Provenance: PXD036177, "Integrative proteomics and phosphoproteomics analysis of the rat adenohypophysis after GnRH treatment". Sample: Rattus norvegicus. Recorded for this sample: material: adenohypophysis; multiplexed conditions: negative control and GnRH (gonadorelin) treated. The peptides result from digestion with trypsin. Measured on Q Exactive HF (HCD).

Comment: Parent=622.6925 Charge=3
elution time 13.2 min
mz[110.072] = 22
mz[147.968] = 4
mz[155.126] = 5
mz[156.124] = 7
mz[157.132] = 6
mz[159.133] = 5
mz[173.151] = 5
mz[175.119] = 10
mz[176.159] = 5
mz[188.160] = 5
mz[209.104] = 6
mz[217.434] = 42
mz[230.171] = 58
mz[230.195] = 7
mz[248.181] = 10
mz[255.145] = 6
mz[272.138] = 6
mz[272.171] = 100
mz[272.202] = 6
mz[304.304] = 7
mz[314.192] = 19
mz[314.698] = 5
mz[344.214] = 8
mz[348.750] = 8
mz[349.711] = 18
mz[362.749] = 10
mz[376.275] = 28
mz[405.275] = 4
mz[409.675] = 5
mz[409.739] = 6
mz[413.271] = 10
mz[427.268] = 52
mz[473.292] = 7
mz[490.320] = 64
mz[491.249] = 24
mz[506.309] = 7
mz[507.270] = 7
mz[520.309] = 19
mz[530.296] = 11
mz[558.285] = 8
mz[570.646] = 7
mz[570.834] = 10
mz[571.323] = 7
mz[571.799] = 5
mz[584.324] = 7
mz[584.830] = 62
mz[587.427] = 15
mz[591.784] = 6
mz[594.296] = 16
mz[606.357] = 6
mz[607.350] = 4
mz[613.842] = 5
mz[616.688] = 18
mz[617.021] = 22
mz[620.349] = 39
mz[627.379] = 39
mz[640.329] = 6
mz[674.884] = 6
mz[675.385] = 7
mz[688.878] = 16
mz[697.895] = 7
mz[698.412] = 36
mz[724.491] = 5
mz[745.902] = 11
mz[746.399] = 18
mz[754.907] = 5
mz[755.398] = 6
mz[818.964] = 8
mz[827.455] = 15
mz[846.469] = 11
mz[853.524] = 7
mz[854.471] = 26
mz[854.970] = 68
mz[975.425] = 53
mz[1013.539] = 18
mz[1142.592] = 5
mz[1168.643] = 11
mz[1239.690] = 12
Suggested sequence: [TMT6plex]-K[TMT6plex]HEWEAHNK[TMT6plex]
ID confidence: 99%
Theoretical neutral mass: 1865.0517 Da; Share of listed intensity explained: 53%; Bond coverage: 8 of 8; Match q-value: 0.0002; Source protein: Spectrin beta chain (Sptbn1, A6JQC5); Location: 2206-2214; Stretches of unproven order: none
Fragment ions:
376.275 y1
490.320 y2
627.379 y3
314.192 y3++
698.412 y4
349.711 y4++
827.455 y5
1013.539 y6
507.270 y6++
1142.592 y7
571.799 y7++
640.329 y8++
587.427 b1
724.491 b2
362.749 b2++
853.524 b3
427.268 b3++
520.309 b4++
1168.643 b5
584.830 b5++
1239.690 b6
620.349 b6++
688.878 b7++
745.902 b8++
473.292 y2-NH3
616.688 precursor-H2O+++
617.021 precursor-NH3+++
209.104 int(AH)
110.072 imm. H
230.171 whole tag
746.399 b8++ 13C